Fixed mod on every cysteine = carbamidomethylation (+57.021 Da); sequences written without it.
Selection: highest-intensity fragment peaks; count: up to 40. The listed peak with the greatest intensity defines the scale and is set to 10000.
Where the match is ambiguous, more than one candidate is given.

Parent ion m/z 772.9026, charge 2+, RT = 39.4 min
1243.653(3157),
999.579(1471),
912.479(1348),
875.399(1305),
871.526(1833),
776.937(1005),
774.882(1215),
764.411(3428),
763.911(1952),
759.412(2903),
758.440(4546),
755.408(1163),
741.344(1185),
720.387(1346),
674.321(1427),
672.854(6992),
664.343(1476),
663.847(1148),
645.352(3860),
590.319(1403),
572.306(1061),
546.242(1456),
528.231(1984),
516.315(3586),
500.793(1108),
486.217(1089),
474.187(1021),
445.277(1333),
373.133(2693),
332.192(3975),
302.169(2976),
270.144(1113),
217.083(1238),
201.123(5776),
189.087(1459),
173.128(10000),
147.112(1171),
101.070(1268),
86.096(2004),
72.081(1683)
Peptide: SLTN[+0.9840]EQIIEAIGQK
P(correct): 0.98
Chemical formula: C66H113N17O25 | Calculated monoisotopic mass: 1543.8094 Da | Precursor mass error: -12.1 ppm | Explained intensity: 79% | Cleavages seen: 10 of 13 | Protein match: Large ribosomal subunit protein bL12 (rplL, A0ABR6VEH1) | Location: 2-15 | Protein's organism: Pseudomonas taiwanensis | Neutral mass: 1543.791 Da | Residues the ladder does not order: S1-L2, N4-E5, G12-Q13
Marked peaks: 86.10 = imm. L/I; 101.07 = imm. Q; 147.11 = y1+; 173.13 = a2+; 189.09 = int(TN[+0.9840]-CO); 201.12 = b2+; 217.08 = int(TN[+0.9840]); 302.17 = b3+; 332.19 = y3+; 373.13 = int(N[+0.9840]EQ); 445.28 = y4+; 486.22 = int(N[+0.9840]EQI); 516.32 = y5+; 528.23 = b5-H2O+; 546.24 = b5+; 645.35 = y6+; 663.85 = y12-H2O++; 664.34 = y12-NH3++; 672.85 = y12++; 720.39 = y13-H2O++; 758.44 = y7+; 763.91 = p-H2O++; 764.41 = p-NH3++; 871.53 = y8+; 999.58 = y9+; 1243.65 = y11+

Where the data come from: The sample is from Pseudomonas taiwanensis. Proteins were digested with trypsin. Source instrument: 6550 iFunnel Q-TOF LC/MS.